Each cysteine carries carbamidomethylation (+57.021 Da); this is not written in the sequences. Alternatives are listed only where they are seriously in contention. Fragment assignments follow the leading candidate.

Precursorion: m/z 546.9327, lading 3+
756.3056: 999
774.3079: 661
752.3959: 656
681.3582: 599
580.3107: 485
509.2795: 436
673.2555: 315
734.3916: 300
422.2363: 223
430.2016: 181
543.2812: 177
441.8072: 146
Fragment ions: 422.24 -> y_4; 580.31 -> y_6; 681.36 -> y_7; 752.40 -> y_8; 673.26 -> b_5; 774.31 -> b_6; 734.39 -> y_8-H2O
Shortlist:
1) YNHEETIATASFAGK, firm, 99%
Molecular formula: C72H107N19O25; Calculated mass: 1637.7686 Da; Mass error: +4.7 ppm; Backbone bonds with an ion: 6 of 14; Observed mass: 1637.776 Da

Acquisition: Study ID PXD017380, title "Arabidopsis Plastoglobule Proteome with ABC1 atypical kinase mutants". Sample from Arabidopsis thaliana. Recorded for this sample: strain: Col-0; time: 2.5 weeks growth; medium: soil, 16 hour photoperiod. Digested with trypsin. MS used: Q Exactive.